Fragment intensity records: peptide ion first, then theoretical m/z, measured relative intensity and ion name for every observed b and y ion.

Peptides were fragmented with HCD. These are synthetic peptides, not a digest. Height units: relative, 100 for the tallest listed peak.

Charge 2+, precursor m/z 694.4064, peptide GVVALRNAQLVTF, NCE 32
157.097 12 b2
166.086 36 y1
256.166 17 b3
267.134 100 y2
327.203 8 b4
355.719 1 b7^2+
366.202 3 y3
391.238 8 b8^2+
440.287 3 b5
455.267 31 b9^2+
511.809 15 b10^2+
596.388 9 b6
607.345 2 y5
611.867 9 b12^2+
710.431 5 b7
781.468 16 b8
909.526 85 b9
948.526 4 y8
1022.611 83 b10
1061.610 4 y9
1121.679 62 b11
1132.647 5 y10
1222.727 2 b12
1231.716 2 y11

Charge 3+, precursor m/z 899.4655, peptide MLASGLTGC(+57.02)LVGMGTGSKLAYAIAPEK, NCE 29
147.113 8 y1
245.132 97 b2
276.155 3 y2
316.169 44 b3
373.208 100 y3
403.201 10 b4
444.245 45 y4
460.222 14 b5
557.329 8 y5
573.307 9 b6
624.353 1 y12^2+
628.366 10 y6
674.354 5 b7
674.877 2 y13^2+
703.388 8 y14^2+
731.376 2 b8
768.908 4 y15^2+
791.430 8 y7
797.419 26 y16^2+
846.953 12 y17^2+
862.467 7 y8
903.495 8 y18^2+
975.551 6 y9
983.510 8 y19^2+
1004.490 2 b10
1012.021 40 y20^2+
1062.545 52 y21^2+
1103.646 3 y10
1119.087 12 y22^2+
1147.598 20 y23^2+
1160.580 1 b12
1191.114 29 y24^2+
1226.632 36 y25^2+
1247.699 5 y12
1283.174 3 y26^2+
1348.747 3 y13
1405.769 13 y14
1536.809 4 y15
1593.830 18 y16
1692.899 4 y17
1805.983 1 y18

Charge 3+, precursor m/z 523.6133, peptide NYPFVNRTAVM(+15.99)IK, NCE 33
147.113 17 y1
260.197 9 y2
278.114 8 b2
375.166 1 b3
407.232 4 y3
474.768 2 y8^2+
524.303 22 y9^2+
597.837 34 y10^2+
646.363 100 y11^2+
948.530 3 y8
1047.598 2 y9
1194.666 1 y10

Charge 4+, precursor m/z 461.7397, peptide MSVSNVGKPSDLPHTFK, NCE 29
147.113 19 y1
219.080 11 b2
294.181 3 y2
315.174 11 y5^2+
347.850 3 y9^3+
371.716 6 y6^2+
395.229 8 y3
429.229 4 y7^2+
442.579 5 y12^3+
480.593 4 y13^3+
509.604 16 y14^3+
521.272 31 y9^2+
532.288 6 y4
542.626 7 y15^3+
585.319 8 y10^2+
613.830 25 y11^2+
629.341 29 y5
663.364 14 y12^2+
720.386 18 y13^2+
742.425 5 y6
763.902 100 y14^2+
803.408 3 b8
857.452 3 y7
944.484 6 y8
1041.536 47 y9
1226.653 4 y11

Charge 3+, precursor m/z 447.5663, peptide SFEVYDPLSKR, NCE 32
175.119 13 y1
195.627 1 y3^2+
235.108 26 b2
252.169 1 y4^2+
300.695 61 y5^2+
303.214 2 y2
358.208 7 y6^2+
364.150 8 b3
390.246 23 y3
439.740 10 y7^2+
463.219 1 b4
489.274 7 y8^2+
503.330 15 y4
553.796 4 y9^2+
600.383 100 y5
627.330 1 y10^2+
715.410 20 y6
878.473 23 y7
977.541 1 y8

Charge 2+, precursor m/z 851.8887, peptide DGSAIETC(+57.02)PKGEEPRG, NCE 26
329.193 100 y3
331.125 43 b4
458.236 23 y4
565.767 18 y10^2+
630.288 24 y11^2+
644.300 34 y6
686.830 28 y12^2+
794.375 64 y15^2+
869.448 87 y8
1029.478 24 y9
1130.526 50 y10
1259.568 53 y11
1374.584 37 b13

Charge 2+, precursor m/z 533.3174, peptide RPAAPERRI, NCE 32
288.203 6 y2
389.720 3 b7^2+
444.304 8 y3
455.267 5 y8^2+
467.770 100 b8^2+
622.331 9 b6
778.432 6 b7
909.526 9 y8

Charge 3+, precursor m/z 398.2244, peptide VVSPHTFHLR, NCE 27
175.119 30 y1
199.144 21 b2
288.203 7 y2
337.193 4 y5^2+
405.722 100 y6^2+
425.262 8 y3
454.248 57 y7^2+
497.764 53 y8^2+
547.299 21 y9^2+
572.330 23 y4
673.378 43 y5
810.437 22 y6
907.490 7 y7

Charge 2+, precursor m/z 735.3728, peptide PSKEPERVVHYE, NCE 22
148.060 2 y1
311.124 18 y2
313.187 9 b3
442.230 41 b4
448.183 31 y3
547.251 4 y4
579.283 5 y9^2+
580.315 94 b10^2+
643.330 22 y10^2+
661.846 100 b11^2+
668.325 5 b6
686.846 13 y11^2+
802.421 4 y6
1022.563 29 b9
1028.516 44 y8
1157.559 17 y9
1159.622 13 b10

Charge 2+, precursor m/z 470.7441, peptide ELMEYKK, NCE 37
147.113 100 y1
243.134 17 b2
275.208 36 y2
438.271 27 y3
567.314 18 y4
698.354 36 y5